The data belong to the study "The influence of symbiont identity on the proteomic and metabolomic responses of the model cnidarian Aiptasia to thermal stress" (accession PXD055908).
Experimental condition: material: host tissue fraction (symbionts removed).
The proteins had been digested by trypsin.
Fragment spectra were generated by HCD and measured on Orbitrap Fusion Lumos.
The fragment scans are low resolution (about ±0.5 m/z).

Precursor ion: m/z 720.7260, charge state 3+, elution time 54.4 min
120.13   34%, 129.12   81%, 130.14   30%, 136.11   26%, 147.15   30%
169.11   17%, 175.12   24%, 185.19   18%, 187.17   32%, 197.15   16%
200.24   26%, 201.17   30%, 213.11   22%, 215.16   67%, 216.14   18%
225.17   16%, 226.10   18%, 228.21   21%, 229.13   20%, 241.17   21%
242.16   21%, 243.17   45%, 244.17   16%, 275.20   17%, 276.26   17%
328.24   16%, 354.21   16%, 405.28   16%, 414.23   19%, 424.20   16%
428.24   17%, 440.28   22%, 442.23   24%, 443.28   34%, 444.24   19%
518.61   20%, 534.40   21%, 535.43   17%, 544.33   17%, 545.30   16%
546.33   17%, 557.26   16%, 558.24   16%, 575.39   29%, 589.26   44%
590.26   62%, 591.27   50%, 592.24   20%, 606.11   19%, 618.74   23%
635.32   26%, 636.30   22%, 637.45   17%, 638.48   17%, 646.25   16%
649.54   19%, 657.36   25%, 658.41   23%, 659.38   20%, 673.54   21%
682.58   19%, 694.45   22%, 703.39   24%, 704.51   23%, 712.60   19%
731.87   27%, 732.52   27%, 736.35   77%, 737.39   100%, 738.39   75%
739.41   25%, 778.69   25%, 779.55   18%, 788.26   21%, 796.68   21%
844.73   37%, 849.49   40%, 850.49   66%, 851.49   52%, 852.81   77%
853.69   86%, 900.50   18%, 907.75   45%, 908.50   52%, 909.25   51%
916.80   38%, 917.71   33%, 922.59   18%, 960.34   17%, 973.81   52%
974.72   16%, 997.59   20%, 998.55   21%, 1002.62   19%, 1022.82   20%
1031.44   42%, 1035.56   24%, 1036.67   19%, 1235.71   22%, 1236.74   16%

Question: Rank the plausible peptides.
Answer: {"VDLQNQVQSLKEELNFKK": "99%"}

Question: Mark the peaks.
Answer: 129.12 y1-H2O | 852.81 y14²⁺ | 215.16 b2 | 973.81 y16²⁺ | 1031.44 y17²⁺ | 916.80 y15²⁺ | 120.13 imm F | 187.17 a2 | 147.15 y1 | 731.87 y12²⁺ | 1035.56 y8 | 1235.71 y10 | 682.58 y11²⁺ | 649.54 y5 or y16³⁺ | 1036.67 y8 isotope | 275.20 y2 | 197.15 b2-H2O | 1236.74 y10 isotope | 328.24 b3 | 405.28 y3-NH3

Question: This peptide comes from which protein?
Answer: Lamin (A0A913XHC1), residues 197 to 214.

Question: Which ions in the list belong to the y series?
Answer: y1, y2, y8, y10, y11, y12, y14, y15, y16 and y17.